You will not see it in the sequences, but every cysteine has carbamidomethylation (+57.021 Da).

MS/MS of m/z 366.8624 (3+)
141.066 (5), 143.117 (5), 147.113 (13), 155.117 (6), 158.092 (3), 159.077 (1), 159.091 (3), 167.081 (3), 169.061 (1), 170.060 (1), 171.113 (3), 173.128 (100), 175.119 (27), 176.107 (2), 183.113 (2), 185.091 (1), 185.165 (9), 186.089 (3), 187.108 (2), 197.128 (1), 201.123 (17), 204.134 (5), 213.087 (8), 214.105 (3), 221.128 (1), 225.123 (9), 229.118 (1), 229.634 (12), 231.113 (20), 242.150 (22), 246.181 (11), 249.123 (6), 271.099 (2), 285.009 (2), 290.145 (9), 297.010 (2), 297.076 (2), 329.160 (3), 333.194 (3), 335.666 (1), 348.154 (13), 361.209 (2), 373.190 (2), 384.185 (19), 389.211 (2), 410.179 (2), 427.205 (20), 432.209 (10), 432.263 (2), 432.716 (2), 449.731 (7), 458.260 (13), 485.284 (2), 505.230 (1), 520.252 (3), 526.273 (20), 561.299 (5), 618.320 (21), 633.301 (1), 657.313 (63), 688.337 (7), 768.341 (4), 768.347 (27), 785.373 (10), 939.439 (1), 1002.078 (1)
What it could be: {"TVLQMVHDR": "99%"}
Precursor error: +0.2 ppm
Share of listed intensity explained: 60%
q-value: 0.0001
Labelled peaks: 158.092 -> y1-17 | 173.128 -> a2 | 175.119 -> y1 | 183.113 -> b2-18 | 201.123 -> b2 | 214.105 -> y3^2+ | 242.150 -> int(LQ) | 290.145 -> y2 | 329.160 -> y5^2+ | 373.190 -> int(LQM) | 384.185 -> y6-18^2+ | 410.179 -> y3-17 | 427.205 -> y3 | 449.731 -> y7^2+ | 526.273 -> y4 | 657.313 -> y5 | 768.347 -> y6-17 | 785.373 -> y6

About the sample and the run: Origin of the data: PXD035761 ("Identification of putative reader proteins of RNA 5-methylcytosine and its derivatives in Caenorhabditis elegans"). The sample was taken from Caenorhabditis elegans. Whole-worm lysate pulldown with biotinylated modified RNA baits; TCEP reduction, iodoacetamide alkylation, Lys-C/trypsin digestion, C18 desalting; nano RP-LC (50 cm EASY-Spray C18, 4 h gradient) on Q Exactive, DDA top-15 HCD; MaxQuant, iBAQ. Recorded for this sample: material: whole worm lysate, RNA bait pulldown; time: gravid adult; medium: NGM plates with E. coli HB101. Proteolysis was carried out with trypsin. The instrument used was Q Exactive. Multiply charged fragments may be listed at their singly charged m/z, since the data were charge-deconvoluted.